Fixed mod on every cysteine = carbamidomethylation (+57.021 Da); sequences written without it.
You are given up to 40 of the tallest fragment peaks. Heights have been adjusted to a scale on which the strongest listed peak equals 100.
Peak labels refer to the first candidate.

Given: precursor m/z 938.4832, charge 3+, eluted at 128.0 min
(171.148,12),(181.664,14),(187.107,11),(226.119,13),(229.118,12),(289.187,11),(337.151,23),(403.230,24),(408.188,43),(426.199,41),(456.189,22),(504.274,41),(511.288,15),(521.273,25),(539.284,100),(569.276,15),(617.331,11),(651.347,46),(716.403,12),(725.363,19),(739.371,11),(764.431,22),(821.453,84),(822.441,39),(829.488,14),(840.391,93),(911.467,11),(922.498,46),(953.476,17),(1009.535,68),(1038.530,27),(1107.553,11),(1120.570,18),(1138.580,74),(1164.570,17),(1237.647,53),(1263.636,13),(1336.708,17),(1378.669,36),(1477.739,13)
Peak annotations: {"289.187": "y3 +AAK", "403.230": "y4 +N", "504.274": "y5 +T", "651.347": "y6 +F", "764.431": "y7 +L", "821.453": "y8 +G", "922.498": "y9 +T", "1009.535": "y10 +S", "1138.580": "y11 +E", "1237.647": "y12 +V", "1336.708": "y13 +V", "426.199": "b5", "539.284": "b6 +L", "1107.553": "b11", "1164.570": "b12 +G", "1263.636": "b13 +V", "1378.669": "b14 +D", "1477.739": "b15 +V", "1120.570": "y11-H2O", "337.151": "b4-H2O", "408.188": "b5-H2O", "521.273": "b6-H2O", "511.288": "a6", "226.119": "internal GPA", "229.118": "internal DL", "456.189": "internal PWGD", "569.276": "internal PWGDL"}
ID: EGPAALPWGDLGVDVVVESTGLFTNAAK
P(correct): 0.99
Also possible: none in contention
Modified residues: none
Calculated monoisotopic mass: 2812.4283 Da
Error: -0.2 ppm
Share of listed intensity explained: 76%
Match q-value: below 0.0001
Protein: Glyceraldehyde-3-phosphate dehydrogenase (gap, P9WN83)
Position in protein: 85-112
Taxon: Mycobacterium tuberculosis
Precursor neutral mass: 2812.428 Da

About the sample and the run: The specimen is from Mycobacterium tuberculosis H37Rv. enzyme=trypsin. Instrument of acquisition: Orbitrap Eclipse.